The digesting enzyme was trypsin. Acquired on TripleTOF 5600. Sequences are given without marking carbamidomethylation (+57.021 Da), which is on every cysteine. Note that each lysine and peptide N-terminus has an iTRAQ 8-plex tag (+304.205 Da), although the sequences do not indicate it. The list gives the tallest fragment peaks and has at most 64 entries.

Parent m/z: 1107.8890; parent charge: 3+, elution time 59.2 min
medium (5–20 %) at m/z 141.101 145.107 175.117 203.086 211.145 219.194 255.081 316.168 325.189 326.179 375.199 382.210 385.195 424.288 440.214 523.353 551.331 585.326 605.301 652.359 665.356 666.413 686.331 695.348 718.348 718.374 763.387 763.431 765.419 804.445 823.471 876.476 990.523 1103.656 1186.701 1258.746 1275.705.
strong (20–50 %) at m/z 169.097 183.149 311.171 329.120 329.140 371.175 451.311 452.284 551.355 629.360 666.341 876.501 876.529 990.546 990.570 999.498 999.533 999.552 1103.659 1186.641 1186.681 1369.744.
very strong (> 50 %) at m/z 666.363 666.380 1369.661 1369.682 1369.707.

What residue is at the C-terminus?
It is arginine (R).

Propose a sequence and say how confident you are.
FVDPLNLTAMACPAFPLCPLAITEAER (prob. 0.99)

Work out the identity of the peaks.
1369.707 y12
666.380 b3
990.546 b6
999.552 y9
452.284 b1
1186.681 b8-H2O
371.175 int PLC
876.501 b5
551.355 b2
175.117 y1
424.288 a1
325.189 int PLN
316.168 int PAF
718.374 y6
375.199 y3
1275.705 b9
1103.656 b7
440.214 int DPLN
686.331 int PAFPLC
523.353 a2
763.431 b4